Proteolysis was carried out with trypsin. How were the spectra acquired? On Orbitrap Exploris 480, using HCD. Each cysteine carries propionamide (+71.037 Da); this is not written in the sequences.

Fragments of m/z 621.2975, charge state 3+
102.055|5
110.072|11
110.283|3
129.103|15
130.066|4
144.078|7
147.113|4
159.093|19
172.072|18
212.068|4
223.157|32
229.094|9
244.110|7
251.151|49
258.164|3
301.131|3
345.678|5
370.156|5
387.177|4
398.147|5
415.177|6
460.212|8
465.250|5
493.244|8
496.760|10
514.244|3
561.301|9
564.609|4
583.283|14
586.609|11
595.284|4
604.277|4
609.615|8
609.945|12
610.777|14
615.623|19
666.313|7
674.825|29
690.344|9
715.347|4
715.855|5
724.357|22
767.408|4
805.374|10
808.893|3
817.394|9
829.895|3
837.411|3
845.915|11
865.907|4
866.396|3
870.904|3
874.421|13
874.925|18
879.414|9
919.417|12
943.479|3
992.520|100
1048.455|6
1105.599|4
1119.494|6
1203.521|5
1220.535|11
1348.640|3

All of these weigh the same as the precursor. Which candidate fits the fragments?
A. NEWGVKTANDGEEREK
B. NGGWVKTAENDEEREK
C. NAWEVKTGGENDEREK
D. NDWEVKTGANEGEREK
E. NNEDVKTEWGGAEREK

Answer B: NGGWVKTAENDEEREK. For the b and y ions, the match counts are 5 for A, 22 for B, 6 for C, 3 for D and 5 for E.

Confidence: 99%
Peaks accounted for:
147.11 y1
561.30 y4
690.34 y5
345.68 y5^2+
805.37 y6
919.42 y7
460.21 y7^2+
1048.46 y8
1119.49 y9
1220.54 y10
610.78 y10^2+
1348.64 y11
674.83 y11^2+
724.36 y12^2+
817.39 y13^2+
845.92 y14^2+
874.42 y15^2+
583.28 y15^3+
172.07 b2
229.09 b3
415.18 b4
514.24 b5
943.48 b9
129.10 y1-H2O
130.07 y2-NH3^2+
1203.52 y10-NH3
666.31 y11-NH3^2+
715.35 y12-H2O^2+
808.89 y13-NH3^2+
865.91 y15-NH3^2+
212.07 b3-NH3
398.15 b4-NH3
144.08 a2
387.18 a4
615.62 p-NH3^3+
244.11 int(GW)
301.13 int(GGW)
102.06 immonium E
159.09 immonium W
715.86 y12-H2O^2+ isotope
874.93 y15^2+ isotope